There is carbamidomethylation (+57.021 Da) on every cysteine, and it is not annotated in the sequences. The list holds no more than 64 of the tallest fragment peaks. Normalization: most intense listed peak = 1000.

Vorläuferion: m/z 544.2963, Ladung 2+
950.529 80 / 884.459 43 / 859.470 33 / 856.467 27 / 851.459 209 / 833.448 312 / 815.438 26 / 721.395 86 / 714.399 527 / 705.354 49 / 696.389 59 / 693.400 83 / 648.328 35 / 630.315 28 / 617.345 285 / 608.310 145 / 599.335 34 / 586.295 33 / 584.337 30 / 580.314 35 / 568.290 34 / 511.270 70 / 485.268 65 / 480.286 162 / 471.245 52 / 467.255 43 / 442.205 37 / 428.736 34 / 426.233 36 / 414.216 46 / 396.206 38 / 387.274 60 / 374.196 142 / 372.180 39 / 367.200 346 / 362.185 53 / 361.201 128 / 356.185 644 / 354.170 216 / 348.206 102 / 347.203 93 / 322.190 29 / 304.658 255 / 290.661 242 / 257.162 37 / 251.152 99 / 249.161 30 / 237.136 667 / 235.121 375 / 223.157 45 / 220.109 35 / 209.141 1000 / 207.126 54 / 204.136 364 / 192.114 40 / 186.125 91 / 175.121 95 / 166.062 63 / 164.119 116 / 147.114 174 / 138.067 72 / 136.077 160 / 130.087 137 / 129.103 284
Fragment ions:
* 147.11 = y1 +K
* 204.14 = y2 +G
* 367.20 = y3 +Y
* 480.29 = y4 +L
* 617.35 = y5 +H
* 714.40 = y6 +P
* 851.46 = y7 +H
* 426.23 = y7^2
* 950.53 = y8 +V
* 237.14 = b2 +HV
* 374.20 = b3 +H
* 471.25 = b4 +P
* 608.31 = b5 +H
* 304.66 = b5^2
* 721.40 = b6 +L
* 361.20 = b6^2
* 884.46 = b7 +Y
* 129.10 = y1-H2O
* 130.09 = y1-NH3
* 186.13 = y2-H2O
* 467.26 = y8-NH3^2
* 356.19 = b3-H2O
* 209.14 = a2
* 580.31 = a5
* 693.40 = a6
* 856.47 = a7
* 207.13 = internal-HP-CO
* 223.16 = internal-HL-CO
* 235.12 = internal-HP
* 251.15 = internal-HL
* 348.21 = internal-PHL
* 372.18 = internal-HPH
* 414.22 = internal-HLY
* 485.27 = internal-HPHL
* 511.27 = internal-PHLY
* 568.29 = internal-PHLYG
* 136.08 = immonium Y
Match: HVHPHLYGK
ID confidence: firm
Mods: none; Monoisotopic mass: 1086.5723 Da; Mass error: +5.3 ppm; Share of listed intensity explained: 79%; Cleavage: one end was not made by the enzyme

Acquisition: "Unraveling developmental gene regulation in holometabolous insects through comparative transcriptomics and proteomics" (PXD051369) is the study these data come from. Source organism: Bombyx mori. Digestion protease: trypsin. Instrument: Orbitrap Exploris 480 (fragmentation by HCD).